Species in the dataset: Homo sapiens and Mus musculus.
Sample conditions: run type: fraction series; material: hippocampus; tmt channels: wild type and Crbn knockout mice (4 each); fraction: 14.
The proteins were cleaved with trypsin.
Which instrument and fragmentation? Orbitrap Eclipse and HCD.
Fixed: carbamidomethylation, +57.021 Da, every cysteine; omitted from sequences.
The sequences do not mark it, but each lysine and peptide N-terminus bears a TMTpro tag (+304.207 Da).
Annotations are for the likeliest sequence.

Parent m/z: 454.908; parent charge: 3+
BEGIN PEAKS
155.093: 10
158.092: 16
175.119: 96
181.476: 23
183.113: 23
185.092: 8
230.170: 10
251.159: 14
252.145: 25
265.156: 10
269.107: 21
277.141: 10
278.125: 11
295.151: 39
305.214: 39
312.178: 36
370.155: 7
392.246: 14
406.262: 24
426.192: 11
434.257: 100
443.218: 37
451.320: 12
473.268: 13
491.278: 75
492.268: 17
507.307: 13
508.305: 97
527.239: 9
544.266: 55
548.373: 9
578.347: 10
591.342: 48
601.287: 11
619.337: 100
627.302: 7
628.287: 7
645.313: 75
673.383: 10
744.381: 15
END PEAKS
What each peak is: 175.119 y1+ +R; 312.178 y2+ +H; 443.218 y3+ +M; 544.266 y4+ +T; 645.313 y5+ +T; 744.381 y6+ +V; 434.257 b1+ +E; 491.278 b2+ +G; 619.337 b3+ +Q; 158.092 y1-NH3+; 295.151 y2-NH3+; 426.192 y3-NH3+; 527.239 y4-NH3+; 627.302 y5-H2O+; 628.287 y5-NH3+; 473.268 b2-H2O+; 406.262 a1+; 591.342 a3+; 269.107 int. MH; 370.155 int. TMH; 305.214 cleaved tag
Shortlist:
1. EGQVTTMHR (99%)
Modifications: only the fixed ones
Calculated monoisotopic mass: 1361.7046 Da
Share of listed intensity explained: 71%
Bond coverage: 8 of 8
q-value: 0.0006
Taxon: Mus musculus
Precursor neutral mass: 1361.702 Da